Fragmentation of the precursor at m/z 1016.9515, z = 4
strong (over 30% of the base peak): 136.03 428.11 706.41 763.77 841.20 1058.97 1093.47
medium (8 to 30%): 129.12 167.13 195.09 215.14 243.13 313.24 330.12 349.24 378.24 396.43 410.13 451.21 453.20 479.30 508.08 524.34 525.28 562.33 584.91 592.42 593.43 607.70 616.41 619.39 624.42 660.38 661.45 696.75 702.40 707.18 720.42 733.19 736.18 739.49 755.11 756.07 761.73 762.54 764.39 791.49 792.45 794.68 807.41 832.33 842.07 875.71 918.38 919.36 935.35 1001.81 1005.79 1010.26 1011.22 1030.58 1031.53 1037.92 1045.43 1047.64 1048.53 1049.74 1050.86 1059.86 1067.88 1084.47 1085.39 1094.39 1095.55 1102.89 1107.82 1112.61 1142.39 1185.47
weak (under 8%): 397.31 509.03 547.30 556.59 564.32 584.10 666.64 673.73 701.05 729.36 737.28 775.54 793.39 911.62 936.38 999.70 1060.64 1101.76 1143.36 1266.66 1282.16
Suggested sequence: no peptide assigned
Observed mass: 4063.777 Da

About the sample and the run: Organism(s): Mus musculus. Tandem mass spectra were obtained on Orbitrap Fusion Lumos. The fragment scans are low resolution (about ±0.5 m/z).